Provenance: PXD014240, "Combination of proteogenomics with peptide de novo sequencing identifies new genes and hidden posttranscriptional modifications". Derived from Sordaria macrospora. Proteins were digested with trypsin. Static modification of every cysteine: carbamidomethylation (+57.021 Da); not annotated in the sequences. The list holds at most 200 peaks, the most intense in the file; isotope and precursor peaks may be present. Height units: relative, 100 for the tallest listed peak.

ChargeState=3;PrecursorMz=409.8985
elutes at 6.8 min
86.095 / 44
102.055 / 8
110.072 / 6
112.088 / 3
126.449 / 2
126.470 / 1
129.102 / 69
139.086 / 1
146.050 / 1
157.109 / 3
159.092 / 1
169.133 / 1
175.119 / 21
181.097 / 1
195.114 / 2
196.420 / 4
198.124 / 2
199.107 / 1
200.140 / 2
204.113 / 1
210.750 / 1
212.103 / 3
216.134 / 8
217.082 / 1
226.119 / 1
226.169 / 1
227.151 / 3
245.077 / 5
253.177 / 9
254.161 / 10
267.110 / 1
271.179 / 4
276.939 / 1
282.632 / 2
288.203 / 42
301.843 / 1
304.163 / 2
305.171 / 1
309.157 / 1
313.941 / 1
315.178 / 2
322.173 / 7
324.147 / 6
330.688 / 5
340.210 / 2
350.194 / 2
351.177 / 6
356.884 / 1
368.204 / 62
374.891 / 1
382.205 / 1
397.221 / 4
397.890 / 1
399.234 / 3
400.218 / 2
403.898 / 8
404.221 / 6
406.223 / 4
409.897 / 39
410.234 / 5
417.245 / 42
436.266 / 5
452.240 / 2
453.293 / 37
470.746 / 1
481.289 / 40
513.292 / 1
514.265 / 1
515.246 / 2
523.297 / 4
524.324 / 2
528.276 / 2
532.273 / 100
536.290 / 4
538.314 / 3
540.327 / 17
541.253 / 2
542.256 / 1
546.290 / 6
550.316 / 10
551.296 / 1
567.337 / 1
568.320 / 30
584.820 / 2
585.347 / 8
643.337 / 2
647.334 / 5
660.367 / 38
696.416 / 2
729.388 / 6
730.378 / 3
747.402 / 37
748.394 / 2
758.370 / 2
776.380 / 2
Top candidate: RPNISKDELR, 0.99
Modified residues: none
Elemental formula: C51H90N18O17
Precursor mass error: +0.4 ppm
Cleavages seen: 9 of 9
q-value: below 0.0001
Precursor neutral mass: 1226.674 Da
Peptide ends: one end was not made by the enzyme
Order not shown by the fragments: none
Labelled peaks: Imm-L/I at 86.095; Imm-E at 102.055; Imm-R-NH3 at 112.088; y1-H2O at 157.109; y1 at 175.119; internal-SK-H2O at 198.124; internal-PN at 212.103; internal-SK at 216.134; internal-DE-CO at 217.082; a2 at 226.169; internal-DE at 245.077; b2 at 254.161; y2-NH3 at 271.179; y2 at 288.203; y5-NH3²⁺ at 322.173; y5²⁺ at 330.688; a3 at 340.210; b3-H2O at 350.194; b3-NH3 at 351.177; b3 at 368.204; b7-H2O²⁺ at 397.221; y3-H2O at 399.234; y3-NH3 at 400.218; precursor-H2O³⁺ at 403.898; precursor-NH3³⁺ at 404.221; b7²⁺ at 406.223; precursor³⁺ at 409.897; precursor³⁺ isotope at 410.234; y3 at 417.245; a4 at 453.293; b8²⁺ at 470.746; b4 at 481.289; y4-H2O at 514.265; y4-NH3 at 515.246; y4 at 532.273; y9²⁺ at 536.290; a5 at 540.327; b5-NH3 at 551.296; b5 at 568.320; y5-NH3 at 643.337; y5 at 660.367; b6 at 696.416; y6-H2O at 729.388; y6-NH3 at 730.378; y6 at 747.402